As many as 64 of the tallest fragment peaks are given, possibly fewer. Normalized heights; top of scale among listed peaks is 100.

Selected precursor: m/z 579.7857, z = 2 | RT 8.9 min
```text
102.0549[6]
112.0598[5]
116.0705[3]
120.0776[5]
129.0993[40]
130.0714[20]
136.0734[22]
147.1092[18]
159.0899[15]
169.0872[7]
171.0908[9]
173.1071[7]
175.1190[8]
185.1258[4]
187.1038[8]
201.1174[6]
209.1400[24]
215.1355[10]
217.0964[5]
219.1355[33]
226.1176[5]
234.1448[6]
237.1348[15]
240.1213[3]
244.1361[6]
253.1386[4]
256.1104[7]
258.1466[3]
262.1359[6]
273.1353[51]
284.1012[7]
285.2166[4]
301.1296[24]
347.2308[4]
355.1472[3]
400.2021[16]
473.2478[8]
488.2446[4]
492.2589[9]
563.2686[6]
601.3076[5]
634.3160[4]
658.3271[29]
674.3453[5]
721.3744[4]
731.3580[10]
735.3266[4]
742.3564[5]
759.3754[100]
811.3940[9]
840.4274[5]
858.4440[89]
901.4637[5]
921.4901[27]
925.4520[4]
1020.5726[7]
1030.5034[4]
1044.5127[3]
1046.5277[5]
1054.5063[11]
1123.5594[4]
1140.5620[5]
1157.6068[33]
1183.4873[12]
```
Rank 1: NWVTGQGSGPR
Probability: 0.99
Elemental formula: C49H75N17O16
Monoisotopic mass: 1157.5578 Da
Error: -0.8 ppm
Matched intensity: 43%
Bond coverage: 6 of 10
Specificity: one end was not made by the enzyme
Stretches of unproven order: N1-W2, G7-P10
Fragment annotation:
175.12 y1
473.25 y5
601.31 y6
658.33 y7
759.38 y8
858.44 y9
301.13 b2
400.20 b3
840.43 y9-H2O
284.10 b2-NH3
273.14 a2
258.15 internal-VTG
159.09 immonium W

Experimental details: The sample was digested using trypsin.